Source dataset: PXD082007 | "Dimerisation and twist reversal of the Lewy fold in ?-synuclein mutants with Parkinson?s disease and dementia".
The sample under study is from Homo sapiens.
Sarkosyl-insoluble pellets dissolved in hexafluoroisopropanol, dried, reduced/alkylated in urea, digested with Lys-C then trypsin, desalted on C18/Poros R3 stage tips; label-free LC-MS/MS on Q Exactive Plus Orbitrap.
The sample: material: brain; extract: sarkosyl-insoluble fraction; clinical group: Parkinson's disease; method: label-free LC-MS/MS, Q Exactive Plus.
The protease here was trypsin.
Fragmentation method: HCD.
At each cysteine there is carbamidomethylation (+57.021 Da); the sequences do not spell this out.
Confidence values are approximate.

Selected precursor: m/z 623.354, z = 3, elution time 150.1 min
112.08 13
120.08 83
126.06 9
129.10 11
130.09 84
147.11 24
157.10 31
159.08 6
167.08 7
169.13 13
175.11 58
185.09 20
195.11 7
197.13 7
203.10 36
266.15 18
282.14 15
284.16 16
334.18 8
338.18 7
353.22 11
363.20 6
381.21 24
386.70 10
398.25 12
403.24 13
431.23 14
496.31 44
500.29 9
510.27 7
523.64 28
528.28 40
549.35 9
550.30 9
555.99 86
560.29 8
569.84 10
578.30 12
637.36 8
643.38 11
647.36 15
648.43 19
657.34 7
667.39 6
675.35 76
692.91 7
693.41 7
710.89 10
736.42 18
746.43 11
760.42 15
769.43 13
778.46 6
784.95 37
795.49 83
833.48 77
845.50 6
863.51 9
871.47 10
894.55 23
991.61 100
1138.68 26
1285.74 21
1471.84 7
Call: TTPPSVFFPVFVRFVK - firm
Mods: none | Molecular formula: C94H138N20O20 | Calculated monoisotopic mass: 1867.0396 Da | Matched intensity: 81% | Cleavages seen: 12 of 15 | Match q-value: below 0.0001 | Organism: Homo sapiens | Order not shown by the fragments: F11-V12, F14-V15
Annotation: y1 147.11; y3++ 197.13; y4 549.35; y6 795.49; y6++ 398.25; y7 894.55; y8 991.61; y8++ 496.31; y9 1138.68; y9++ 569.84; y10 1285.74; y10++ 643.38; y11++ 692.91; y12 1471.84; y12++ 736.42; y13++ 784.95; y13+++ 523.64; y14++ 833.48; y14+++ 555.99; b2 203.10; y1-H2O 129.10; y1-NH3 130.09; y6-NH3 778.46; b2-H2O 185.09; b3-H2O 282.14; a2 175.11; int PP 195.11; int PSV-H2O 266.15; int PSV 284.16; int SVF 334.18; int PPSV 381.21; int PSVF 431.23; int PPSVF 528.28; int PSVFF 578.30; int PPSVFF 675.35; int PVFVRF 746.43; immonium F 120.08; y11++ M+1 693.41